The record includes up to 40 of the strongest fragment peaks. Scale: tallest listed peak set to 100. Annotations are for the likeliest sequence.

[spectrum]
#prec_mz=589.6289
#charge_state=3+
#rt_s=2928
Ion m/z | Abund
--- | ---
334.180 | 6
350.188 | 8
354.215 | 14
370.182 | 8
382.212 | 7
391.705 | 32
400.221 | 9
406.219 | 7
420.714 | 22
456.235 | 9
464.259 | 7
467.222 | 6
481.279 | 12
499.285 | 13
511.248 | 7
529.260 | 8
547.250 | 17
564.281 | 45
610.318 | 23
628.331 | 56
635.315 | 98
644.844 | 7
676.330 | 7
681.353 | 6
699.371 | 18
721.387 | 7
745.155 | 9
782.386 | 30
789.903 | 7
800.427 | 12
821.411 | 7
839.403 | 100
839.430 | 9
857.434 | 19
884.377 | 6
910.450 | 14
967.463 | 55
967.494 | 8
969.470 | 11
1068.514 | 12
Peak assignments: 564.281 is y4, 635.315 is y5 +A, 782.386 is y6 +F, 839.403 is y7 +G, 910.450 is y8 +A, 967.463 is y9 +G, 1068.514 is y10 +T, 400.221 is b5, 499.285 is b6 +V, 628.331 is b7 +E, 699.371 is b8 +A, 800.427 is b9 +T, 857.434 is b10 +G, 547.250 is y4-NH3, 382.212 is b5-H2O, 481.279 is b6-H2O, 610.318 is b7-H2O, 681.353 is b8-H2O, 839.430 is b10-H2O, 967.494 is b12-H2O
Ranked matches:
1) TAGGLVEATGAGFANTW[+15.9949]K, probability 70%
2) something else, probability 30%
Neutral mass: 1765.865 Da

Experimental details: Species: Bos taurus. Conditions of this sample: material: feces; setting: rewilded free-ranging herd, forest and coastal foraging; extract: microbial cell protein, in-gel tryptic digest. Cleavage enzyme: trypsin. The measurements were made on timsTOF Pro.